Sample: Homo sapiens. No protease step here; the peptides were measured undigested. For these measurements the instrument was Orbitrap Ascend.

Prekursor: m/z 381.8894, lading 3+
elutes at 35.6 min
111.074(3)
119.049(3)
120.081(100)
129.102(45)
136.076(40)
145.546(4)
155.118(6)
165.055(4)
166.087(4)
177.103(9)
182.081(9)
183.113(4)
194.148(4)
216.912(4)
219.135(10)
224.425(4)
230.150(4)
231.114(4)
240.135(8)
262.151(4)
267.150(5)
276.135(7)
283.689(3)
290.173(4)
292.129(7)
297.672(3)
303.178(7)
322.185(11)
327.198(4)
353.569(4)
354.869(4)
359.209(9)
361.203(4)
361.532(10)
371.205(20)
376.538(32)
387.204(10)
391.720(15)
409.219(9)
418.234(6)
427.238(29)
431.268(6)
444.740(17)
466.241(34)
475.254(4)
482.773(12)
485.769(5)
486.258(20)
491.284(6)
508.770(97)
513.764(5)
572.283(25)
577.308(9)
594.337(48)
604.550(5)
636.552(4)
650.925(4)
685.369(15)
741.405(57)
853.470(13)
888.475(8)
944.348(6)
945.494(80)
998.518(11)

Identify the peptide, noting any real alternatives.
KTTKLYSRF
Est. probability: 99%

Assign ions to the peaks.
mz,ion
120.081,imm. F
136.076,imm. Y
572.283,y4
685.369,y5
322.185,y2
409.219,y3
166.087,y1
230.150,b2
Apparently also in the isolation window: KAGFFKRQY, 3+, precursor 382.21. Ions: y1 182.081, y3 466.241, y4 594.337, y5 741.405, y6 888.475, y7 945.494